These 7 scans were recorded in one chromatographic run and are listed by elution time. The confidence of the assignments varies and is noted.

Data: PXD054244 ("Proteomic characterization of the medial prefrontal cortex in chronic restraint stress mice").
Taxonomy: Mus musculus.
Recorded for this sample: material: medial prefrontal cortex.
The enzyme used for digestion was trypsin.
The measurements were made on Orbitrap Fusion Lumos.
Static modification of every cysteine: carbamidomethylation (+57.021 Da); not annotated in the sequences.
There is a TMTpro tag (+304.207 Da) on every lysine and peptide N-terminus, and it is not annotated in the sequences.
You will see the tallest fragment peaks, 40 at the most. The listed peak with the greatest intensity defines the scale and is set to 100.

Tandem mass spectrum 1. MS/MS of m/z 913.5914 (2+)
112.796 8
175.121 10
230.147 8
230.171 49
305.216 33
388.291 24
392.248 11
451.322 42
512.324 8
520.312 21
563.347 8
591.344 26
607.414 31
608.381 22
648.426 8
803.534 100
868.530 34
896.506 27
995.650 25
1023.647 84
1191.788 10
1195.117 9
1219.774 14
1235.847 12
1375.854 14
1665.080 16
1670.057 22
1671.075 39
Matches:
#1 SQAKPVGVK [99%]
Backbone bonds with an ion: 6 of 8
Precursor neutral mass: 1825.168 Da
Marked peaks:
y1: 451.322
y3: 607.414
y5: 803.534
y6: 1235.847
b1: 392.248
b2: 520.312
b3: 591.344
b4: 1023.647
b4^2+: 512.324
b6: 1219.774
b8: 1375.854
a3: 563.347
a4: 995.650
cleaved tag: 305.216

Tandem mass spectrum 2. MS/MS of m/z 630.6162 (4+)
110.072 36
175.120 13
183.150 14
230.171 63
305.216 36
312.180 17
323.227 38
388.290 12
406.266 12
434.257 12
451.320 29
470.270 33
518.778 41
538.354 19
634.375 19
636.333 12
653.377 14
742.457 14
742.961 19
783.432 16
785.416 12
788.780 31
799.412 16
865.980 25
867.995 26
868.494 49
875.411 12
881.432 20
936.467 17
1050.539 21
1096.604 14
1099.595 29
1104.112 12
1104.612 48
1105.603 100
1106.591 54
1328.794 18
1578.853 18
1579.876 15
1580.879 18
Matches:
#1 TVEMRDGEVIKDSK [90%]
Backbone bonds with an ion: 6 of 13
Precursor neutral mass: 2518.436 Da
Marked peaks:
y1: 451.320
y2: 538.354
y3: 653.377
y8^2+: 742.457
b1: 406.266
b3: 634.375
b6^2+: 518.778
cleaved tag: 305.216
y8^2+ isotope: 742.961

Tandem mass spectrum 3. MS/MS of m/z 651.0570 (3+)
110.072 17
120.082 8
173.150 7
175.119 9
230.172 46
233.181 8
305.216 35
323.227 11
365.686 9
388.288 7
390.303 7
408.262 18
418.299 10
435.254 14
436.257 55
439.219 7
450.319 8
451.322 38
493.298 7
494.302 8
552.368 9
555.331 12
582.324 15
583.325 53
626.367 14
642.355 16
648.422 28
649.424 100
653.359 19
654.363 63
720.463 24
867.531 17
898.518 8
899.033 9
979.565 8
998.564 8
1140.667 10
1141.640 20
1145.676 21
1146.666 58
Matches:
#1 LGAGVDGVEEIKR [60%]
Precursor neutral mass: 1950.149 Da
Marked peaks:
y1: 175.119
b1: 418.299
a1: 390.303
cleaved tag: 305.216

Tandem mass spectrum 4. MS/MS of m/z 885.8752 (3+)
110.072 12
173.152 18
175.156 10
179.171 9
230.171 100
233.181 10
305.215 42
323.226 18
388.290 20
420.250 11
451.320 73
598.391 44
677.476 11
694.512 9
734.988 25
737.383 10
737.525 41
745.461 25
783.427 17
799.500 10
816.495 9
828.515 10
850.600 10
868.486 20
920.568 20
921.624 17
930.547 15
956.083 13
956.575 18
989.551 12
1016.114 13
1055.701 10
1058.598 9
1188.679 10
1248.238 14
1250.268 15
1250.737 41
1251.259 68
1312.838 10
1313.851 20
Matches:
#1 KIAKDEGANAFFK [99%]
Backbone bonds with an ion: 10 of 12
Precursor neutral mass: 2654.604 Da
Marked peaks:
y1: 451.320
y2: 598.391
y3: 745.461
y4: 816.495
y5: 930.547
y7: 1058.598
b1: 737.525
b2: 850.600
b4^2+: 677.476
b5^2+: 734.988
b6^2+: 799.500
b9^2+: 920.568
b10^2+: 956.083
cleaved tag: 305.215

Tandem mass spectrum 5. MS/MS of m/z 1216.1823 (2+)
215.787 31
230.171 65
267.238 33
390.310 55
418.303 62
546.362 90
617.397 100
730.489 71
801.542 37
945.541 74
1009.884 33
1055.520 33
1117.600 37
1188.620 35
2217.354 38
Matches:
#1 LQALANEQAATAHEVEK [90%]
Backbone bonds with an ion: 5 of 16
Precursor neutral mass: 2430.350 Da
Marked peaks:
y5: 945.541
b1: 418.303
b2: 546.362
b3: 617.397
b4: 730.489
a1: 390.310

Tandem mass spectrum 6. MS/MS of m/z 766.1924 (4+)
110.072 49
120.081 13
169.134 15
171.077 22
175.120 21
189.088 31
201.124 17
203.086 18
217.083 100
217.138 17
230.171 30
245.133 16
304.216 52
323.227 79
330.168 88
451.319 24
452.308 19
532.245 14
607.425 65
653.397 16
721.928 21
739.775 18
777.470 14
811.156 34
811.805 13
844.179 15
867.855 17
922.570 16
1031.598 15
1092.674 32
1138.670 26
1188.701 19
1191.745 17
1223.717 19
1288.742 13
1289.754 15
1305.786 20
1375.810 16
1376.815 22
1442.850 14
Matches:
#1 TDLMAVTLAQSLAHNVGIISDKR [90%]
Backbone bonds with an ion: 7 of 22
Precursor neutral mass: 3060.740 Da
Marked peaks:
y1: 175.120
y2: 607.425
y2^2+: 304.216
y5: 922.570
y7: 1092.674
y8: 1191.745
y9: 1305.786
y9^2+: 653.397
y10: 1442.850
y10^2+: 721.928
immonium H: 110.072

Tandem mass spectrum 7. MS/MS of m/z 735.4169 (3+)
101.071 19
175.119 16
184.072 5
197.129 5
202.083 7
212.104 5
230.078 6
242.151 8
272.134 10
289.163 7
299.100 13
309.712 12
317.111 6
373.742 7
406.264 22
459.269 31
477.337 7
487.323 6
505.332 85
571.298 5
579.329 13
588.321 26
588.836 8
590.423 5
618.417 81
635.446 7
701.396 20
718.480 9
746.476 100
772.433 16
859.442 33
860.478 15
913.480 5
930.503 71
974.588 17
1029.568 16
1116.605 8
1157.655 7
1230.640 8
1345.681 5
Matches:
#1 TVLQIDNSVASALEGINR [99%]
Backbone bonds with an ion: 14 of 17
Precursor neutral mass: 2203.229 Da
Marked peaks:
y1: 175.119
y2: 289.163
y4: 459.269
y6: 701.396
y7: 772.433
y9: 930.503
y10: 1029.568
y11: 1116.605
y12: 1230.640
y13: 1345.681
b1: 406.264
b2: 505.332
b3: 618.417
b4: 746.476
b6: 974.588
y2-NH3: 272.134
y9-NH3: 913.480
b2-H2O: 487.323
b8-H2O: 1157.655
a2: 477.337
a3: 590.423
a4: 718.480
int. NS-H2O: 184.072
int. NS: 202.083
int. DN: 230.078
int. LQ: 242.151
int. DNS-H2O: 299.100
int. DNS: 317.111
immonium Q: 101.071